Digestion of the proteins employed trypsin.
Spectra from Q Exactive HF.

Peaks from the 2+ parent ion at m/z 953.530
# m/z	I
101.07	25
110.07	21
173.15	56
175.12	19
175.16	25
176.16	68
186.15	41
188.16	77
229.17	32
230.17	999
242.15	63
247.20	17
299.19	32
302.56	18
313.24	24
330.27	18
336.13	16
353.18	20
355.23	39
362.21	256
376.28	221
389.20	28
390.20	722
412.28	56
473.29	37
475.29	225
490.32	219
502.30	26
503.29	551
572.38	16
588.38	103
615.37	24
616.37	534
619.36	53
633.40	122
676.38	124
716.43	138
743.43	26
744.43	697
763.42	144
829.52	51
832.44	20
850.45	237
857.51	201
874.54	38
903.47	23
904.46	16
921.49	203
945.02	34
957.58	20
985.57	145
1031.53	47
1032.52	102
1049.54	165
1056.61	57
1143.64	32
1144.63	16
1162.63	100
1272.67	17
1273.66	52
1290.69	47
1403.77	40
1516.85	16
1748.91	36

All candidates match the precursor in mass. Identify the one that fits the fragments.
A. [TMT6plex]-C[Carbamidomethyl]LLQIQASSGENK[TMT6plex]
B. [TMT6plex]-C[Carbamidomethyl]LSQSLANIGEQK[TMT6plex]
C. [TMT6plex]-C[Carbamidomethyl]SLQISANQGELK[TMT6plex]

Select A ([TMT6plex]-C[Carbamidomethyl]LLQIQASSGENK[TMT6plex]).

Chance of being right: 0.99
Fragment assignments: intact tag 230.17, b1+ 390.20, b4+ 744.43, b2+ 503.29, b3+ 616.37, a1+ 362.21, y6+ 850.45, a2+ 475.29, y1+ 376.28, y2+ 490.32, y7+ 921.49, b5+ 857.51, y8+ 1049.54, b6+ 985.57, y5+ 763.42, a4+ 716.43, y4+ 676.38, a3+ 588.38, y8-NH3+ 1032.52, y9+ 1162.63, internal LQ 242.15, b7+ 1056.61, y3+ 619.36, y10-NH3+ 1273.66, a5+ 829.52, y8-H2O+ 1031.53, y10+ 1290.69, y11+ 1403.77, internal LLQ 355.23, y2-NH3+ 473.29, parent-NH3++ 945.02, b8+ 1143.64, Q immonium 101.07, y7-H2O+ 903.47, y6-H2O+ 832.44, a6+ 957.58, y10-H2O+ 1272.67, y7-NH3+ 904.46, y12+ 1516.85